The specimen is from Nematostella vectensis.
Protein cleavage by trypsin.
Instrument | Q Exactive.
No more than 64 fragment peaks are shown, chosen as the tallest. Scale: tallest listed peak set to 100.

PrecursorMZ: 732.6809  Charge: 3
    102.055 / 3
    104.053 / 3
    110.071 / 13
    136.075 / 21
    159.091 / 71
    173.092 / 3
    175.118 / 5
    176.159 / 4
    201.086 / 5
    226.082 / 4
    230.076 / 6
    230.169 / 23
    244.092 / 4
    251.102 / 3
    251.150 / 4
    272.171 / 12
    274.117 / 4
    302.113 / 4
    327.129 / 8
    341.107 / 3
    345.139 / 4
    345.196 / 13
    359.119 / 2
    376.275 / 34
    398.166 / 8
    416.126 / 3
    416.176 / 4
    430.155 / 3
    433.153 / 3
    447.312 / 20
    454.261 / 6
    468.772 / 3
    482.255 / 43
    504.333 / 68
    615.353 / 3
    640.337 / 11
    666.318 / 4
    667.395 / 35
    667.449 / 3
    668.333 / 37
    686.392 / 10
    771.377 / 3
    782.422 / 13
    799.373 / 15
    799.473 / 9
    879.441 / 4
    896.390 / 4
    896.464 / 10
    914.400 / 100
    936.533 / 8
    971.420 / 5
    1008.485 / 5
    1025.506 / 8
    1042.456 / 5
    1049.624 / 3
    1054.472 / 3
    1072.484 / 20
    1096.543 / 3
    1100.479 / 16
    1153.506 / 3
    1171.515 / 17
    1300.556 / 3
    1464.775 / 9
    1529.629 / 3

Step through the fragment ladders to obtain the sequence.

The neutral mass of the precursor (m/z 732.6809, 3+) is 2195.021 Da.

Reading the y ions from the C-terminus, with water plus a proton (19.018) as the start:
y1 376.275: +357.257 = K(+229.16)
y2 447.312: +71.037 = A
y3 504.333: +57.021 = G
y4 667.395: +163.062 = Y
y5 782.422: +115.027 = D
y6 896.464: +114.042 = N
y7 1025.506: +129.042 = E
y8 1096.543: +71.037 = A
What is left from the last y ion to MH+: 1099.49 = an open gap

b series, read from the N-terminus, starting from a proton (1.007):
b1 345.196: +344.189 = D with the terminal +229.16
b2 482.255: +137.059 = H
b3 668.333: +186.078 = W
b4 799.373: +131.040 = M
b5 914.400: +115.027 = D
b6 1100.479: +186.079 = W
b7 1171.515: +71.036 = A
b8 1300.556: +129.041 = E
b10 1529.629: +229.073 = perhaps D + N (order unknown)

The matched sequence, (tmt)-DHWMDWAENDYGAK(tmt), has a theoretical mass of 2195.015 Da.

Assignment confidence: near certain, 99%
Ions assigned: 914.400 (b5), 159.091 (W immonium), 504.333 (y3), 482.255 (b2), 668.333 (b3), 667.395 (y4), 376.275 (y1), 230.169 (whole tag), 136.075 (Y immonium), 447.312 (y2), 1072.484 (a6), 1171.515 (b7), 1100.479 (b6), 799.373 (b4), 345.196 (b1), 782.422 (y5), 110.071 (H immonium), 640.337 (a3), 896.464 (y6), 1025.506 (y7), 454.261 (a2), 230.076 (int. ND), 201.086 (int. AE), 1008.485 (y7-NH3), 302.113 (int. DW), 226.082 (int. EN-H2O), 274.117 (int. DW-CO), 244.092 (int. EN), 896.390 (b5-H2O), 879.441 (y6-NH3), 341.107 (int. END-H2O), 102.055 (E immonium), 104.053 (M immonium), 433.153 (int. WMD), 1153.506 (b7-H2O), 771.377 (a4), 430.155 (int. AEND), 1096.543 (y8), 1300.556 (b8), 173.092 (int. AE-CO), 1529.629 (b10), 359.119 (int. END)